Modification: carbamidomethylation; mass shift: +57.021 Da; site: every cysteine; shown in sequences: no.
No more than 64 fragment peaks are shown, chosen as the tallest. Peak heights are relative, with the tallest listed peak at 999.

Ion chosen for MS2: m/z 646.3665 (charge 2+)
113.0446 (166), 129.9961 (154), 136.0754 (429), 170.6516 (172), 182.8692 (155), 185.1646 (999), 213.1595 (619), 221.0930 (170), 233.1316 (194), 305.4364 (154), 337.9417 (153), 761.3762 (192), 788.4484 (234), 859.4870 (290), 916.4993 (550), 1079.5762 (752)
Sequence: IVYGALEQVATK, highly likely, 90%
Mods: none
Molecular formula: C59H98N14O18
Calculated mass: 1290.7184 Da
Precursor error: +0.1 ppm
Source protein: Small ribosomal subunit protein uS7 (rpsG, A0A0D6IVQ3)
Protein positions: 42-53
Peaks accounted for: y7 788.4484, y8 859.4870, y9 916.4993, y10 1079.5762, b2 213.1595, a2 185.1646, int. YG 221.0930, imm Y 136.0754

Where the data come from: Species in the dataset: Pseudomonas aeruginosa and Achromobacter xylosoxidans. Proteins were run briefly into SDS-PAGE, excised as a single band, trypsin-digested, and the peptides analysed label-free by LC-MS/MS on a Q Exactive HF. Digestion enzyme: trypsin. The measurements were made on Q Exactive HF.